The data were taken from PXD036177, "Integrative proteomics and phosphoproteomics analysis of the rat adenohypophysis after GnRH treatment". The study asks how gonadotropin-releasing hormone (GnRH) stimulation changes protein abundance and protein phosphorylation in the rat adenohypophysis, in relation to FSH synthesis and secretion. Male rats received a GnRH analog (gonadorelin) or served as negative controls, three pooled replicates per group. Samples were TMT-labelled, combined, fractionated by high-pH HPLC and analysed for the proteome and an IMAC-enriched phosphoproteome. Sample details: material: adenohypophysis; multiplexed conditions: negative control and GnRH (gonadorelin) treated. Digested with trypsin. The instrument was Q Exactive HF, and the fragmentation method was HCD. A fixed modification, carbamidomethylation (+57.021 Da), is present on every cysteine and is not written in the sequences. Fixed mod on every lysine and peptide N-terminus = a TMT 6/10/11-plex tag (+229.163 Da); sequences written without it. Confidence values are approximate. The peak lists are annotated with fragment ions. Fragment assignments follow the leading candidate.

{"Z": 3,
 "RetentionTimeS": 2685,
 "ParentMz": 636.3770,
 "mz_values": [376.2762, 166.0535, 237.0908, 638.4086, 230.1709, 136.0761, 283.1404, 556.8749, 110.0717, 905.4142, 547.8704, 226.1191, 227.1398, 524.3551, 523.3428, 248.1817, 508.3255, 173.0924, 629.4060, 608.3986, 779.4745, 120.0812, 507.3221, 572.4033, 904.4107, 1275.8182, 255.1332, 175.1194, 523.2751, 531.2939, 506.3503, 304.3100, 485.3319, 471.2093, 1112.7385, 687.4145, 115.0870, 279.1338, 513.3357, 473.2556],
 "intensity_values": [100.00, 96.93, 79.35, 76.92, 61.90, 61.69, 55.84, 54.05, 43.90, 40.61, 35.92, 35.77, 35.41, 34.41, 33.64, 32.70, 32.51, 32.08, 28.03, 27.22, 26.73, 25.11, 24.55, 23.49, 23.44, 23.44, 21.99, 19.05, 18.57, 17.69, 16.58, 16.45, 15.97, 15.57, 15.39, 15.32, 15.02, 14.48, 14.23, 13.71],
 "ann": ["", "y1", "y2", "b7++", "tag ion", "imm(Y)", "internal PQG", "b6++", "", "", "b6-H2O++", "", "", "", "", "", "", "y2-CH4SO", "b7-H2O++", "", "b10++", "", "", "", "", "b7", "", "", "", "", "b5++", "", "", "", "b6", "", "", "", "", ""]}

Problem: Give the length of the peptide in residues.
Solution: Peptide length = 13 residues.

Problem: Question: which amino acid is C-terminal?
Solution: Residue: methionine (M).

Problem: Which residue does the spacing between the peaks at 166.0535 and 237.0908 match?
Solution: Observed 71.0373, residue mass 71.0371, matched to alanine (A).

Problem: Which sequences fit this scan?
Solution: KLTPITYPQGLAM[+15.9949] - 99%

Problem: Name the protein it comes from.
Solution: Ras-related C3 botulinum toxin substrate 1 (Rac1, Q6RUV5), residues 133 to 145; number of other genes with the same peptide: 1.

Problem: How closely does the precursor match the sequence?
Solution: The calculated m/z is 636.3741, so the error is +4.6 ppm.

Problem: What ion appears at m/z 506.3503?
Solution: m/z 506.3503 represents b5++, namely the first 5 residues (KLTPI), charge 2+.

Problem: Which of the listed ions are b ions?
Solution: b5, b6, b7 and b10.